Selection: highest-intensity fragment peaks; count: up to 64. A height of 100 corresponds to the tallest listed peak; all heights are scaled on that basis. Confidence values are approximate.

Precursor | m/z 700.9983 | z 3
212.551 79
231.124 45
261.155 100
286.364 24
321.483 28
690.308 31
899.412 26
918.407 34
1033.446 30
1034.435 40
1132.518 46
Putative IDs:
1. KHEGSSGASKVDDIDQADGGK	fairly high, 90%
Modifications: none | Elemental formula: C84H137N27O36 | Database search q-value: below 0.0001 | Neutral mass: 2099.973 Da | Order taken from the database: K1-K10, D13-I14, D15-D18, G19-K21
Peaks accounted for:
- y3, 261.16
- y11, 1132.52
- y9, 918.41
- y7, 690.31
- y10, 1033.45

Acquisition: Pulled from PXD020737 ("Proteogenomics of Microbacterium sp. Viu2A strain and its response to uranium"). Sample source (organism): Microbacterium sp. Recorded for this sample: strain: Viu2A. Proteins were subjected to digestion with trypsin. The spectra were recorded on Q Exactive HF.